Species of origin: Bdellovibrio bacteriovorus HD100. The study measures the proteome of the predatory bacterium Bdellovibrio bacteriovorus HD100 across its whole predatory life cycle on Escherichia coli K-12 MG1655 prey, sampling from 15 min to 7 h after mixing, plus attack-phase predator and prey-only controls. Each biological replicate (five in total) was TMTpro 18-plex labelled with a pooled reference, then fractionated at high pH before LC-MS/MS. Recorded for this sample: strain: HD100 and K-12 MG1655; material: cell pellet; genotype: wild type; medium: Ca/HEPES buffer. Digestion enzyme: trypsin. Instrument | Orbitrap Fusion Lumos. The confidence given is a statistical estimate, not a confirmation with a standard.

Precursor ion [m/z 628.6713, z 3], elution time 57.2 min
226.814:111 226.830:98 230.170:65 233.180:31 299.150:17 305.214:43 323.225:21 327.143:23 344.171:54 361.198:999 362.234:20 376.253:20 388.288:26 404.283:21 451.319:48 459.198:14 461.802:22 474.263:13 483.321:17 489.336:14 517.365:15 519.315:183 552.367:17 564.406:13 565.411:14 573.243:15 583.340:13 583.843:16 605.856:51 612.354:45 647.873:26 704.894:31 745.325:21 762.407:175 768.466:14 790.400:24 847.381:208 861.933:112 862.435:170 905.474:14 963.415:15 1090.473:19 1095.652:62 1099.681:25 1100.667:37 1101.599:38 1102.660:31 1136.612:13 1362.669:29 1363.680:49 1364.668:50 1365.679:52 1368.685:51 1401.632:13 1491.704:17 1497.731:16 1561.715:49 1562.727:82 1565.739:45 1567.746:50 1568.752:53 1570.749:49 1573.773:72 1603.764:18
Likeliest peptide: (tmtpro)-GK(tmtpro)QDWANDWR
Match confidence: 0.99
Lower-ranked matches: none found
Precursor error: -0.8 ppm
Share of listed intensity explained: 49%
Bonds covered: 8 of 9
Source protein: Type II secretion system protein J (Bd1588, Q6MMN8)
Protein's organism: Bdellovibrio bacteriovorus
Order not fixed by the main ion series: W9-R10
What each peak is: 305.214 tag ion | 344.171 y2-NH3 | 361.198 y2 | 362.234 b1 | 459.198 y3-NH3 | 461.802 b3^2 | 519.315 b4^2 | 573.243 y4-NH3 | 612.354 b5^2 | 647.873 b6^2 | 704.894 b7^2 | 762.407 b8^2 | 847.381 y6 | 1090.473 y8